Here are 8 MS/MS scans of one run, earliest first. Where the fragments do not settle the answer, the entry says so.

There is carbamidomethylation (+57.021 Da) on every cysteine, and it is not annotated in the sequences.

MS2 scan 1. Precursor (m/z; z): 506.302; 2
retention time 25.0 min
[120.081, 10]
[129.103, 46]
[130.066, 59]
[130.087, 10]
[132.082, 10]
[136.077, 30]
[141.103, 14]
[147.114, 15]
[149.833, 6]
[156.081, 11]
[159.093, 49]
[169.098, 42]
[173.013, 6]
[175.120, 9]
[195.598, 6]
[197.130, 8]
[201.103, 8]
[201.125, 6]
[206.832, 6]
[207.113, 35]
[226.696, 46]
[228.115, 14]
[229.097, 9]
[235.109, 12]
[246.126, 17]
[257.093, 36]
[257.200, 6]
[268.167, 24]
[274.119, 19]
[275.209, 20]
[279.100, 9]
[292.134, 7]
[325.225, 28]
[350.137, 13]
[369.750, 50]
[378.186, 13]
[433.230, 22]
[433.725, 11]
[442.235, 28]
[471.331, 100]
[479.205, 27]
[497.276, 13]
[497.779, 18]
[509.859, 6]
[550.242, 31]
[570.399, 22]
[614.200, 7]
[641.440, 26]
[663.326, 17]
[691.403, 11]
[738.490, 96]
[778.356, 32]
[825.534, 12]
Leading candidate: WSPAVPVKK [99%]
Calculated mass: 1010.5913 Da | Cleavages seen: 7 of 8 | Protein's organism: Homo sapiens | Cleavage: one end was not made by the enzyme | Order not fixed by the main ion series: P6-V7
Annotated peaks: y1-H2O (129.103) | y1-NH3 (130.087) | y1 (147.114) | imm(W) (159.093) | a2 (246.126) | y2-H2O (257.200) | PAV internal (268.167) | b2 (274.119) | y2 (275.209) | PVK internal (325.225) | y7²⁺ (369.750) | y4 (471.331) | y5 (570.399) | y6 (641.440) | y7 (738.490) | y8 (825.534)

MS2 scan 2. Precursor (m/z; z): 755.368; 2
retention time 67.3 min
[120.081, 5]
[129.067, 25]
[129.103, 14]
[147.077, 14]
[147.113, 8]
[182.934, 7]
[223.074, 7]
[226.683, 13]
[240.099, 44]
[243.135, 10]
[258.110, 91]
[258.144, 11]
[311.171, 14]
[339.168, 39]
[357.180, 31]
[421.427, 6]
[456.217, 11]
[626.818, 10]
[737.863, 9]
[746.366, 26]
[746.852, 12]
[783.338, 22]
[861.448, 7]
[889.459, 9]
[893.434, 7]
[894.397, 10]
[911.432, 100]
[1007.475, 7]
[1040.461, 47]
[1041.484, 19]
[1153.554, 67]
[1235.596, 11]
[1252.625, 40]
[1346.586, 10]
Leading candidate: EQVLEPMLNGTEK plus a sodium ion in place of a proton (+21.982 Da), site not determined [40%]; something else [60%]
Annotated peaks: y1-H2O (129.103) | y1 (147.113) | b2-H2O (240.099) | LE internal (243.135) | b2 (258.110) | b3-H2O (339.168) | b3 (357.180) | y8²⁺ (456.217) | y11²⁺ (626.818) | p-H2O²⁺ (746.366) | p-NH3²⁺ (746.852) | y8-NH3 (894.397) | y8 (911.432) | y10 (1153.554) | y11-NH3 (1235.596) | y11 (1252.625) | b12-NH3 (1346.586)

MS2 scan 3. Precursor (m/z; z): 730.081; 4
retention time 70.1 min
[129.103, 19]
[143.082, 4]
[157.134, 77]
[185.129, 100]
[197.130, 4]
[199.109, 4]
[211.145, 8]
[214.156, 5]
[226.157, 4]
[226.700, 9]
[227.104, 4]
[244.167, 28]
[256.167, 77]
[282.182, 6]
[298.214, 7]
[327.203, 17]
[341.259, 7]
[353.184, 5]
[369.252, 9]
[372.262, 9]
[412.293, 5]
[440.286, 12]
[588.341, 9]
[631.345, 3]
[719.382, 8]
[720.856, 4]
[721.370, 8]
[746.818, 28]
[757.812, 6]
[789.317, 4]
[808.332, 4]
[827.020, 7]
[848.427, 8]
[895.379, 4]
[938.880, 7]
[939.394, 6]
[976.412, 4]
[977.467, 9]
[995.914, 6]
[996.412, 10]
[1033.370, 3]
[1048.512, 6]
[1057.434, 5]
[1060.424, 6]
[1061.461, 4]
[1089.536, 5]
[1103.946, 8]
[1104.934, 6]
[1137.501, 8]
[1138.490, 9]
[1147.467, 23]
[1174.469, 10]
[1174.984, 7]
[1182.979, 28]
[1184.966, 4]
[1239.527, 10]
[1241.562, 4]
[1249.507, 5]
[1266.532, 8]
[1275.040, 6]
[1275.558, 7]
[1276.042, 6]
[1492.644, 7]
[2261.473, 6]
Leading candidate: LAALALASSENSSSTPEECEEMSEKPK + a sodium ion in place of a proton (+21.982 Da) (site open) [90%]
Protein's organism: Homo sapiens
Annotated peaks: y1-H2O (129.103) | AA internal (143.082) | a2 (157.134) | b2 (185.129) | TP internal (199.109) | y2-H2O (226.157) | y2 (244.167) | b3 (256.167) | LAL internal (298.214) | AALA internal (327.203) | a4 (341.259) | b4 (369.252) | y3 (372.262) | a5 (412.293) | b5 (440.286) | y5 (588.341) | y6 (719.382) | y12²⁺ (757.812) | y13²⁺ (808.332) | y7 (848.427) | y15²⁺ (895.379) | y16²⁺ (938.880) | y8 (977.467) | y17²⁺ (995.914) | y17²⁺ M+1 (996.412) | y18²⁺ (1060.424) | y19²⁺ (1103.946) | y9 (1137.501) | y20²⁺ (1147.467) | y21-NH3²⁺ (1174.469) | y21²⁺ (1182.979) | y22²⁺ (1239.527) | y10-NH3 (1249.507) | y10 (1266.532) | y23²⁺ (1275.040)

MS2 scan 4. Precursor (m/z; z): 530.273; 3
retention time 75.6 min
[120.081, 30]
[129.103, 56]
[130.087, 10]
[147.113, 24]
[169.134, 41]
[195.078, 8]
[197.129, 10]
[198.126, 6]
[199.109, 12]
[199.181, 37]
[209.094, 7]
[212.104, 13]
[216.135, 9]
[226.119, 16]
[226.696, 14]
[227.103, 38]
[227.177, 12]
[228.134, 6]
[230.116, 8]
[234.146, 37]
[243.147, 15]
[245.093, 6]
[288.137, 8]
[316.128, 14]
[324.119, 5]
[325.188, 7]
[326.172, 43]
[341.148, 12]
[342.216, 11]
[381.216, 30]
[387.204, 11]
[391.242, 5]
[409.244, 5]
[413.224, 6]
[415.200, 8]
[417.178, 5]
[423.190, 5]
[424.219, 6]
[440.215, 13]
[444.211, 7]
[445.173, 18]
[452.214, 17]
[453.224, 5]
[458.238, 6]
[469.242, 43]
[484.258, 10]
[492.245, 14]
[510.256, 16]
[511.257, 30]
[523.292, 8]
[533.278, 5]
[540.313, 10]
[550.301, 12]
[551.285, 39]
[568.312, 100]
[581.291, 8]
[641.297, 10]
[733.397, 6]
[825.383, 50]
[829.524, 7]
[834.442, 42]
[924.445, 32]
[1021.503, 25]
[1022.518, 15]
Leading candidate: KNPEVPVN[Ammonia-loss]FAEFSK [75%]; something else [25%]
Annotated peaks: imm(F) (120.081) | y1-H2O (129.103) | y1-NH3 (130.087) | y1 (147.113) | VP-CO internal (169.134) | VP internal (197.129) | PE-CO internal (199.109) | PE-H2O internal (209.094) | NP internal (212.104) | y2-H2O (216.135) | b2-NH3 (226.119) | PE internal (227.103) | y2 (234.146) | b2 (243.147) | N[Ammonia-loss]F internal (245.093) | PEV internal (326.172) | NPE internal (341.148) | y3 (381.216) | VN[Ammonia-loss]FA internal (415.200) | NPEV internal (440.215) | N[Ammonia-loss]FAE internal (445.173) | b4-NH3 (452.214) | b4 (469.242) | y4-H2O (492.245) | y4 (510.256) | y9²⁺ (511.257) | a5 (540.313) | b5-H2O (550.301) | b5-NH3 (551.285) | b5 (568.312) | y5 (581.291) | PVN[Ammonia-loss]FAE internal (641.297) | y7 (825.383) | y8 (924.445) | y9 (1021.503)

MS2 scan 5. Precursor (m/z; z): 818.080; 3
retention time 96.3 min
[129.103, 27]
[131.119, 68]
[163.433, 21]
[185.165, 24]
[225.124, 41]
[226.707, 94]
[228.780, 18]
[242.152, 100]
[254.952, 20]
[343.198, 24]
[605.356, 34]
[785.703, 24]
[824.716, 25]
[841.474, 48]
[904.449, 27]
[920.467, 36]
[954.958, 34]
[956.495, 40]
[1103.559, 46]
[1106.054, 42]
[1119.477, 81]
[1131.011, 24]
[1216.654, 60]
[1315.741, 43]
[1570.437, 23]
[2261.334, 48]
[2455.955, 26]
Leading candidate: LQTSLTCNSMVLFDHVGCLKK selected as M+1 [99%]
Calculated mass: 2450.2120 Da | Cleavages seen: 10 of 20 | Protein's organism: Homo sapiens | Order not fixed by the main ion series: L1-Q2, S4-L5, C7-M10, H15-V16, G17-K21
Annotated peaks: y1-H2O (129.103) | b2-NH3 (225.124) | b2 (242.152) | b3 (343.198) | y5 (605.356) | y7 (841.474) | y15²⁺ (904.449) | y16²⁺ (954.958) | y8 (956.495) | y9 (1103.559) | b10-NH3 (1119.477) | y10 (1216.654) | y11 (1315.741)

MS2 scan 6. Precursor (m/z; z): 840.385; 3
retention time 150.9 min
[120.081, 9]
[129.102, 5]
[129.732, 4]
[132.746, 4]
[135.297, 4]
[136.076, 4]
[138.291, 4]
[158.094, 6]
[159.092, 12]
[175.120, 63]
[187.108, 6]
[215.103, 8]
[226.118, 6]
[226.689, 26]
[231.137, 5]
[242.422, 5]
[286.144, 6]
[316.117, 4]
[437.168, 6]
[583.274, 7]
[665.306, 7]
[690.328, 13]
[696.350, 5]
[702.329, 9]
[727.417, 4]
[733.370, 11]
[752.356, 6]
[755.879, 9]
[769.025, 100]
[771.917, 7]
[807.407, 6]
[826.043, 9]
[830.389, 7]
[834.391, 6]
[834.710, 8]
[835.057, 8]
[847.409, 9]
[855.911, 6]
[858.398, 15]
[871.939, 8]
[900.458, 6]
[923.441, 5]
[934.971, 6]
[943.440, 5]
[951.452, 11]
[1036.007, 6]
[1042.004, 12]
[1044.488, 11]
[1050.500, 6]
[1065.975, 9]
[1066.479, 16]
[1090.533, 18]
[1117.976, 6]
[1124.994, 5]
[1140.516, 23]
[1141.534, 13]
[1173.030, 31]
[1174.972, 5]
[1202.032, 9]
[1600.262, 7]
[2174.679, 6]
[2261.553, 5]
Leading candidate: VDAEWWAETLRPYQSPFMDR with a sodium ion in place of a proton (+21.982 Da); the site is not settled [40%]; something else [60%]
Annotated peaks: imm(F) (120.081) | imm(Y) (136.076) | y1-NH3 (158.094) | imm(W) (159.092) | y1 (175.120) | a2 (187.108) | b2 (215.103) | b3 (286.144) | b4 (437.168) | y5 (665.306) | b11²⁺ (690.328) | y11-H2O²⁺ (696.350) | y6 (752.356) | y12²⁺ (755.879) | y18³⁺ (769.025) | p-H2O³⁺ (834.391) | p-NH3³⁺ (834.710) | y14-NH3²⁺ (847.409) | y14²⁺ (855.911) | y16²⁺ (1042.004) | y9 (1140.516) | b19²⁺ (1173.030) | y19-NH3²⁺ (1202.032)

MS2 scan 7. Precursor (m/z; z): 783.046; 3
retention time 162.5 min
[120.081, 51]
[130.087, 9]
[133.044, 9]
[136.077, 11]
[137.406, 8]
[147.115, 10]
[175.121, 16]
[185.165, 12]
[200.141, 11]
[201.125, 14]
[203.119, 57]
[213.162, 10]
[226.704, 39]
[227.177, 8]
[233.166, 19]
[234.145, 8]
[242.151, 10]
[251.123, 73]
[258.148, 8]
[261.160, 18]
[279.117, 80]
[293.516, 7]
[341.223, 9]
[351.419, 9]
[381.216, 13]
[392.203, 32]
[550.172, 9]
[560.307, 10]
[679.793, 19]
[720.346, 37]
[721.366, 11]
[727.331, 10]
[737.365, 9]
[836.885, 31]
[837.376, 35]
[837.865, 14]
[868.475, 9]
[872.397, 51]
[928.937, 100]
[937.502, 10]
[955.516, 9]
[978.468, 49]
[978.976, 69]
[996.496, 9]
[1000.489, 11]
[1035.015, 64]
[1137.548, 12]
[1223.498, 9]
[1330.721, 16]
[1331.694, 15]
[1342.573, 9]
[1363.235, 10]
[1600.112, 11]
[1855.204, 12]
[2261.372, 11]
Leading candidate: FMLVLASNLPEQFDCAINSR and a sodium ion in place of a proton (+21.982 Da), position not fixed by the fragments [40%]; something else [60%]
Annotated peaks: imm(F) (120.081) | imm(C(cam)) (133.044) | y1 (175.121) | LV-CO internal (185.165) | LV internal (213.162) | a2 (251.123) | b2 (279.117) | b3 (392.203) | y5 (560.307) | y11²⁺ (679.793) | y6 (720.346) | y12-H2O²⁺ (727.331) | y14²⁺ (836.885) | y15²⁺ (872.397) | y16²⁺ (928.937) | y17²⁺ (978.468) | y17²⁺ M+1 (978.976) | y18²⁺ (1035.015)

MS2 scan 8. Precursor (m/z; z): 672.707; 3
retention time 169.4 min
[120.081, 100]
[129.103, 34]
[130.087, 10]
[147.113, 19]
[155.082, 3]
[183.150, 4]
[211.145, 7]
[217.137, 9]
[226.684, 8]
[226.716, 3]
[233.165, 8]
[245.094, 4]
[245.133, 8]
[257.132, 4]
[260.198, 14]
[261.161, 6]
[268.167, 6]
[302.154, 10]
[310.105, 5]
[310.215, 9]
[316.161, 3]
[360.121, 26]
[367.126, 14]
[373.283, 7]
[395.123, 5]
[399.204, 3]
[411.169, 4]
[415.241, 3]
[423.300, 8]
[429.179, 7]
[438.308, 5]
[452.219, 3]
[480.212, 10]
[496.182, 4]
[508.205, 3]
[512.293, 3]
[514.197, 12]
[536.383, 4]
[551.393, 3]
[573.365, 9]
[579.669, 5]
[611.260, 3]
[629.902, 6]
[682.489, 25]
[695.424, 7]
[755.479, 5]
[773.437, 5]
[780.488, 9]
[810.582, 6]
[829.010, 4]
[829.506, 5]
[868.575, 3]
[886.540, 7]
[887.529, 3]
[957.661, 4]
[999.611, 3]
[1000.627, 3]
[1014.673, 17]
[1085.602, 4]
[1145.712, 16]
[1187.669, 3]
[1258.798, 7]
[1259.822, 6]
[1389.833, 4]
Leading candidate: FD[Dehydrated]DPGLMLMGFKPLVLLK [80%]; FDD[Dehydrated]PGLMLMGFKPLVLLK [5%]
Localization is not certain.
Protein's organism: Homo sapiens
Annotated peaks (first sequence): imm(F) (120.081) | y1-H2O (129.103) | y1-NH3 (130.087) | y1 (147.113) | PG internal (155.082) | PL-CO internal (183.150) | PL internal (211.145) | LM-CO internal (217.137) | b2 (245.094) | LM internal (245.133) | y2 (260.198) | PGL internal (268.167) | GLM internal (302.154) | D[Dehydrated]DP internal (310.105) | PLV internal (310.215) | b3 (360.121) | D[Dehydrated]DPG internal (367.126) | y3 (373.283) | GLML internal (415.241) | PLVL internal (423.300) | KPLV internal (438.308) | b5-H2O (496.182) | PGLML internal (512.293) | b5 (514.197) | PLVLL internal (536.383) | y10²⁺ (573.365) | y11²⁺ (629.902) | y6 (682.489) | y12²⁺ (695.424) | y14²⁺ (780.488) | y7 (810.582) | y15²⁺ (829.010) | y15²⁺ M+1 (829.506) | y8 (957.661) | y9 (1014.673) | y10 (1145.712) | y11 (1258.798) | y12 (1389.833)

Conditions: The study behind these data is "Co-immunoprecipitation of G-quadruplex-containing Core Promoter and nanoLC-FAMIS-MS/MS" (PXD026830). Organism of origin: Homo sapiens. Sample conditions: strain: HEK293T; material: nuclear extract; extract: pull-down with biotinylated G4-containing core promoter DNA; treatment: vehicle (DMSO). Digestion protease: trypsin. Acquisition details: instrument Orbitrap Exploris 480, fragmentation HCD.